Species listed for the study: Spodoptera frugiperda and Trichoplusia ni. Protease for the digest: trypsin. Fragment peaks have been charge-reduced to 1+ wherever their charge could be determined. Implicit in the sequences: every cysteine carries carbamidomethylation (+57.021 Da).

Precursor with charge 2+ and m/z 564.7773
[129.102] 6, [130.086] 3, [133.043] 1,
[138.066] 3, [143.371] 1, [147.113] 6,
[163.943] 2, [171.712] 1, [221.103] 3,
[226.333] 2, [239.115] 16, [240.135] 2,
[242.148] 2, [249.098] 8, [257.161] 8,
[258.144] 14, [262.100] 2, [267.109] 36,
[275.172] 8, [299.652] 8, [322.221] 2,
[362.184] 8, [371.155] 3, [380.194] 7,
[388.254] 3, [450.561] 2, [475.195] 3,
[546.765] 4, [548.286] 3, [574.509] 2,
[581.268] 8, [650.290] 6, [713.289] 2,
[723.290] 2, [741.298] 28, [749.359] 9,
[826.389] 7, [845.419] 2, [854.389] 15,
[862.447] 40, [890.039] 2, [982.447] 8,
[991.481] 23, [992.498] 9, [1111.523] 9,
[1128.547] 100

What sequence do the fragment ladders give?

Precursor neutral mass is 1127.540 Da (m/z 564.7773, charge state 2+).

y ions read from the C-terminal end; the starting point is water plus a proton (19.018):
y1 147.113: +128.095 = K
y2 275.172: +128.059 = Q
y3 388.254: +113.082 = L/I
y4 548.286: +160.032 = C(+57.02)
y6 749.359: +201.073 = a gap that fits N + S (order open)
y7 862.447: +113.088 = L/I
y8 991.481: +129.034 = E
From the final y ion to the whole peptide (MH+): 137.07 = H

The b series is read from the N-terminus and starts from a proton (1.007):
b2 267.109: +266.102 = a gap that fits E + H (order open)
b3 380.194: +113.085 = L/I
b5 581.268: +201.074 = a gap that fits N + S (order open)
b6 741.298: +160.030 = C(+57.02)
b7 854.389: +113.091 = L/I
b8 982.447: +128.058 = Q
Gap between the last b ion and the whole peptide (MH+, less water): 128.09 = K

That gives HEL[gap 201.074]CLQK; these steps do not settle the rest. Each L may be isoleucine.

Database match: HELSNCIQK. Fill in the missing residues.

201.074 Da is SN, whose residues add up to 201.075.
Peptide mass: 1127.539 Da (calculated).

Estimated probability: 0.99
Assigned peaks:
129.102 → y1-H2O
130.086 → y1-NH3
133.043 → C(cam) immonium
147.113 → y1
239.115 → a2
242.148 → internal IQ
249.098 → b2-H2O
257.161 → y2-H2O
258.144 → y2-NH3
267.109 → b2
275.172 → y2
362.184 → b3-H2O
371.155 → b6^2
380.194 → b3
388.254 → y3
475.195 → internal LSNC
548.286 → y4
581.268 → b5
723.290 → b6-H2O
741.298 → b6
749.359 → y6
826.389 → a7
845.419 → y7-NH3
854.389 → b7
862.447 → y7
982.447 → b8
991.481 → y8
1128.547 → precursor